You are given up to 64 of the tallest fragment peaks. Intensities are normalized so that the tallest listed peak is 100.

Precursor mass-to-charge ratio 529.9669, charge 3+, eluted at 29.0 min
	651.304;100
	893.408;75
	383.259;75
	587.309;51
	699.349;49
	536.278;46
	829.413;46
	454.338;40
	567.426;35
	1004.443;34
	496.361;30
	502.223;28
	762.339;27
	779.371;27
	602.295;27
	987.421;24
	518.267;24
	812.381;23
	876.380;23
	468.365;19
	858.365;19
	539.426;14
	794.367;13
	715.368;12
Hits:
1. VKLLIQNQDEM[+15.9949]IK	likely
2. VKLLIQNQDEM[+15.9949]LK	unlikely
Peaks accounted for, assuming the first:
y5 651.30
y7 893.41
y5-CH4SO 587.31
y4 536.28
y7-CH4SO 829.41
b4 454.34
b5 567.43
y8-NH3 1004.44
y6-NH3 762.34
y6 779.37
y4-H2O 518.27
y7-NH3 876.38
y6-CH4SO 715.37

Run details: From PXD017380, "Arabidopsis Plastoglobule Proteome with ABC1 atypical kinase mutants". Organism(s): Arabidopsis thaliana. Conditions of this sample: strain: Col-0; time: 2.5 weeks growth; medium: soil, 16 hour photoperiod. The digest was prepared with trypsin. The instrument in this experiment was Q Exactive.